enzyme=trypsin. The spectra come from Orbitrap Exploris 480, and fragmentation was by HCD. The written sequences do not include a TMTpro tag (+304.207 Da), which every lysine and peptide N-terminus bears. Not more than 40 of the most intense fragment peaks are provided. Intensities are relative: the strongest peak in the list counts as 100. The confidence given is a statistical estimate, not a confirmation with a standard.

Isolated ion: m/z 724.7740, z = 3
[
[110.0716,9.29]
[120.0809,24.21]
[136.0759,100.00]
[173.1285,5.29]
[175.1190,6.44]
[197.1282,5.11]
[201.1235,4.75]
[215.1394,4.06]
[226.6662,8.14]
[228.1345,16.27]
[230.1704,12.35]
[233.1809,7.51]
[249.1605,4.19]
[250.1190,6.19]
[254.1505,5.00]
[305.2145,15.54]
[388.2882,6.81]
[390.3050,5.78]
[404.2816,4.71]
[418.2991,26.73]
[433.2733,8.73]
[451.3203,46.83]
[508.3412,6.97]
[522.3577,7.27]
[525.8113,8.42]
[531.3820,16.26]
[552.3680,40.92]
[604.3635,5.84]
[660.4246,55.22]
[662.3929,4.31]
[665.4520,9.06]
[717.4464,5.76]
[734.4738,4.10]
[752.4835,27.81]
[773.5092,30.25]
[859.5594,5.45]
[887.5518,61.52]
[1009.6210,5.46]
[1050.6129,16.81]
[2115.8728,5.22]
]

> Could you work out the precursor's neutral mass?
2171.300 Da; that is (m/z − 1.00728) times 3.

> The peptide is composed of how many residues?
Residues: 14.

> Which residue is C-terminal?
Lysine, K.

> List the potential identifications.
LIELNYLGTVSLTK
Confidence: almost certain

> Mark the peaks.
136.08 → Imm-Y
173.13 → int(TV-28)
197.13 → int(LT-18)
201.12 → int(TV)
215.14 → int(LT)
228.13 → int(LN)
305.21 → intact tag
390.31 → a1
418.30 → b1
451.32 → y1
531.38 → b2
552.37 → y2
660.42 → b3
665.45 → y3
734.47 → y4-18
752.48 → y4
773.51 → b4
859.56 → a5
887.55 → b5
1009.62 → y7
1050.61 → b6

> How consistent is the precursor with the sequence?
The calculated m/z comes out at 724.7760, for an error of -2.8 ppm.

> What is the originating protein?
Dehydrogenase/reductase SDR family member 7 (DHRS7, Q9Y394), residues 158 to 171.

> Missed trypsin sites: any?
Zero missed sites.